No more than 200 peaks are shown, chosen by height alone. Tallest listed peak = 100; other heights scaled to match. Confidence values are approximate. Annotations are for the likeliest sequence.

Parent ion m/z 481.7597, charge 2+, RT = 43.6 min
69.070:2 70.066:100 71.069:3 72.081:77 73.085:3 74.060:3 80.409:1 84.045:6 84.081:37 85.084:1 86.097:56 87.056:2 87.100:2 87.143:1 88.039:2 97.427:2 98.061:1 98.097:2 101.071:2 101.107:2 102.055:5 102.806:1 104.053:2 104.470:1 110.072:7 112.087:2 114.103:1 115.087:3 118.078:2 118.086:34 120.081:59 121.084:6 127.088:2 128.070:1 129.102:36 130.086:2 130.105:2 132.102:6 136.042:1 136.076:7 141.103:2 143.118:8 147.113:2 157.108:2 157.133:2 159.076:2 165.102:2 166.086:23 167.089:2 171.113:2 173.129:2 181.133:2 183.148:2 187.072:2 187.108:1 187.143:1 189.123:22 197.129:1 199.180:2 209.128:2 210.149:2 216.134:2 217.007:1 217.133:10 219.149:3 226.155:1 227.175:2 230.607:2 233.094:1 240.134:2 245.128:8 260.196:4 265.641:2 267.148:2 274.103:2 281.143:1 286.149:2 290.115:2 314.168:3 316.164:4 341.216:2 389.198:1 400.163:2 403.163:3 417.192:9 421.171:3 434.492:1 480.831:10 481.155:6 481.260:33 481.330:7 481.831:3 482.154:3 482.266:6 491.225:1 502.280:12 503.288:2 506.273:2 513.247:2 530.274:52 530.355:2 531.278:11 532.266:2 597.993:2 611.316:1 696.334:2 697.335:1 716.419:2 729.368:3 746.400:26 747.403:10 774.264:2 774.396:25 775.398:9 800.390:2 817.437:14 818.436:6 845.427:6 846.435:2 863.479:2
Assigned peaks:
m/z 118.09: y1
m/z 189.12: y2
m/z 286.15: b2
m/z 417.19: b3
m/z 530.27: b4
m/z 265.64: b4^2+
m/z 314.17: b5^2+
m/z 774.40: b6
m/z 845.43: b7
m/z 171.11: y2-H2O
m/z 400.16: b3-NH3
m/z 513.25: b4-NH3
m/z 389.20: a3
m/z 502.28: a4
m/z 746.40: a6
m/z 817.44: a7
m/z 217.13: int(PF-CO)
m/z 245.13: int(PF)
m/z 316.16: int(PFA)
m/z 70.07: Imm-P
m/z 72.08: Imm-V
m/z 84.05: Imm-E-H2O
m/z 86.10: Imm-L/I
m/z 102.06: Imm-E
m/z 104.05: Imm-M
m/z 112.09: Imm-R-NH3
m/z 120.08: Imm-F
m/z 71.07: Imm-P isotope
m/z 73.09: Imm-V isotope
m/z 87.10: Imm-L/I isotope
m/z 121.08: Imm-F isotope
m/z 503.29: a4 isotope
m/z 531.28: b4 isotope
m/z 747.40: a6 isotope
m/z 775.40: b6 isotope
m/z 818.44: a7 isotope
m/z 846.44: b7 isotope
Candidate: REMIPFAV
Estimated confidence: near certain
Modified residues: none
Chemical formula: C44H71N11O11S
Intensity explained: 65%
Bonds covered: 6 of 7
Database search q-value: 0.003
Protein: Septin-9 (SEPTIN9, Q9UHD8)
Residues: 492-499
Protein's organism: Homo sapiens

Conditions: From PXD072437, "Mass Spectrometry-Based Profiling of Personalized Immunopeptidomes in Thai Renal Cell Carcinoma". The biological material was derived from Homo sapiens. Conditions of this sample: material: kidney tumour tissue; clinical group: renal cell carcinoma; extract: HLA class I immunopeptides (W6/32 immunoprecipitation); fraction: 6. A protease was not used on the sample before the peptides were measured. Analysis was carried out on Q Exactive HF.